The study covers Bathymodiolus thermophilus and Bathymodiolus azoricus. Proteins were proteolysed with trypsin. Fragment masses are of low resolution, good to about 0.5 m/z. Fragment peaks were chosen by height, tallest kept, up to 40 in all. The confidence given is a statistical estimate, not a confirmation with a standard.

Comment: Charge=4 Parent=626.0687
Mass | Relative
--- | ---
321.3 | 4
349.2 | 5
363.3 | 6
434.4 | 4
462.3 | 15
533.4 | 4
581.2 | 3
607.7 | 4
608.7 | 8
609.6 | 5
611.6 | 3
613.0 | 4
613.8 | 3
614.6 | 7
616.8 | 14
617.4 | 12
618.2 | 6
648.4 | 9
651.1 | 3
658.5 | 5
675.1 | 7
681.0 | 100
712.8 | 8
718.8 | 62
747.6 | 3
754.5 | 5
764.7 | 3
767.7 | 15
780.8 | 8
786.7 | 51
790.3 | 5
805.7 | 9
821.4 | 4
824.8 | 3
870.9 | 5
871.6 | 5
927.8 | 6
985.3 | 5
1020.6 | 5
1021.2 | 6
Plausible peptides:
* SGGFIPGIRPGQHSADYIDAVTSR, good
Modified residues: none
Molecular formula: C109H169N33O35
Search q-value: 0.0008
Observed mass: 2500.246 Da
Stretches of unproven order: I5-Y17, A20-V21, T22-R24
Fragment annotation: 363.3 y3, 533.4 y5, 648.4 y6, 718.8 y20^3+, 767.7 y21^3+, 786.7 y22^3+, 805.7 y23^3+, 349.2 b4, 870.9 b17^2+, 462.3 y4 or b5, 681.0 y19^3+ or b20^3+